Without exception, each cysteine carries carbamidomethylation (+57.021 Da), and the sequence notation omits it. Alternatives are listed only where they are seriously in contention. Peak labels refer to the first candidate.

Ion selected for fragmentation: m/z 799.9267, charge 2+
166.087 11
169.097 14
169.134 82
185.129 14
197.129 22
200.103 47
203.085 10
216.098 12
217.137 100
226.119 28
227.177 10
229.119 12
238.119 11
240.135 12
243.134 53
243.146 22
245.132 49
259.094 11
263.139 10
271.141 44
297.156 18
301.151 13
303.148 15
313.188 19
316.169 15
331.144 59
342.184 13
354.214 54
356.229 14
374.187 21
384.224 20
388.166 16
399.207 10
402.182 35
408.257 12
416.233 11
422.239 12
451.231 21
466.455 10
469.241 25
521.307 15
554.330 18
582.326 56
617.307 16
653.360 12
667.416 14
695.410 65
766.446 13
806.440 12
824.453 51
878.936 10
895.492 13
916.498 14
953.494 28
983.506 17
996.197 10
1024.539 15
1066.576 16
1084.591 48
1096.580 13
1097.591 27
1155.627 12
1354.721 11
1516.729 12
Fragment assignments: 200.103 is int AGA, 217.137 is a2, 226.119 is int PAG, 240.135 is int AAP, 243.134 is y2-H2O, 245.132 is b2, 271.141 is int AGAA, 297.156 is int GAAP, 301.151 is int GKD, 316.169 is b3, 331.144 is int MAGA, 354.214 is int PAGK, 469.241 is int PAGKD, 582.326 is int PAGKDL, 916.498 is y8, 983.506 is b11, 1066.576 is y10-H2O, 1084.591 is y10, 1096.580 is b12, 1155.627 is y11, 1354.721 is y14
Top candidate: IMAGAAPAGKDLIEEL - probable, 90%
Mods: none
Elemental formula: C70H119N17O23S
Precursor error: +0.2 ppm
Share of listed intensity explained: 47%
Backbone bonds with an ion: 7 of 15
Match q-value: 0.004
Source protein: 4-coumarate--CoA ligase (acs-14, Q19339)
Location: 313-328
Species: Caenorhabditis elegans
Measured neutral mass: 1597.839 Da
Cleavage: one end was not made by the enzyme
Order not fixed by the main ion series: I1-M2, G4-A5, P7-A8, G9-D11, I13-L16

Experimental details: Biological source: Caenorhabditis elegans. Experimental condition: strain: syp-4::ha(ie29); gfp::cosa-1(meIs8); genotype: HA-tagged SYP-4, GFP-tagged COSA-1; material: meiotic nuclei from germline; time: young adult (48 hours after L1); medium: peptone-enriched nematode growth medium with E. coli OP50; treatment: bait: anti-HA antibody (SYP-4::HA); extract: anti-HA immunoprecipitation, in-gel digestion. The proteins had been digested by chymotrypsin.